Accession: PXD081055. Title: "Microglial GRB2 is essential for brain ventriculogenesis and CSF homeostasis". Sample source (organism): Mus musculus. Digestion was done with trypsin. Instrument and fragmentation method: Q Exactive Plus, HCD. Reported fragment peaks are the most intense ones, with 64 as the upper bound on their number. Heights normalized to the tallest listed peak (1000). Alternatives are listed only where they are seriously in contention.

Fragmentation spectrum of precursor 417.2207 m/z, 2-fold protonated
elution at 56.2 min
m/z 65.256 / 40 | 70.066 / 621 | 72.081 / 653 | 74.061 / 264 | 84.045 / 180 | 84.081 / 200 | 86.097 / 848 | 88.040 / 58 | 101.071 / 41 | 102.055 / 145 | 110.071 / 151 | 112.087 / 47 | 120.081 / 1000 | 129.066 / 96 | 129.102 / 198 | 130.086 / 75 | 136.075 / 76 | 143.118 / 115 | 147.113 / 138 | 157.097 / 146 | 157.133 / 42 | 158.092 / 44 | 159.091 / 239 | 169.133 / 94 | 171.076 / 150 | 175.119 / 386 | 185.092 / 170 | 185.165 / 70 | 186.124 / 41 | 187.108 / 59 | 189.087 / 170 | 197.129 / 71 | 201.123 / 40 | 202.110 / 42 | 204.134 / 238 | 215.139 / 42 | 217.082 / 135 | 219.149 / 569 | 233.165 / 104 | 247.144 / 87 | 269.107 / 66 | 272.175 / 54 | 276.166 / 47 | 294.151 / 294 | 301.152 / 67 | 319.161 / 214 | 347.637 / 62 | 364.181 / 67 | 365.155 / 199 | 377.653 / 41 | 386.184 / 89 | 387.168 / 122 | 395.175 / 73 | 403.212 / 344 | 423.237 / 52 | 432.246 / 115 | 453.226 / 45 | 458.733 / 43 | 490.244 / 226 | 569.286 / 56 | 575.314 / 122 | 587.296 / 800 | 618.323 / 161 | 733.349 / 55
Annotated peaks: y1 = 175.12 | y3 = 403.21 | y4 = 490.24 | y5 = 587.30 | y5++ = 294.15 | b2 = 247.14 | y1-NH3 = 158.09 | y3-NH3 = 386.18 | y5-H2O = 569.29 | a2 = 219.15 | int(PS-CO) = 157.10 | int(PS) = 185.09 | P immonium = 70.07 | V immonium = 72.08 | R-NH3 immonium = 112.09 | F immonium = 120.08
ID: VFPSPMR
Match confidence: almost certain, 98%
Formula: C38H60N10O9S
Monoisotopic mass: 832.4265 Da
Share of listed intensity explained: 49%
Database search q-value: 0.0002
Protein: Inactive phospholipase C-like protein 2 (Plcl2, Q8K394)
Residues: 676-682
Protein's organism: Mus musculus
Measured neutral mass: 832.427 Da
Stretches of unproven order: V1-F2, P5-M6
Probable co-eluting peptide: TDWLDGK, 2+, precursor 417.70. Ions: y1 = 147.11 | y2 = 204.13 | b2 = 217.08 | y3 = 319.16 | y4 = 432.25 | y5 = 618.32 | y6 = 733.35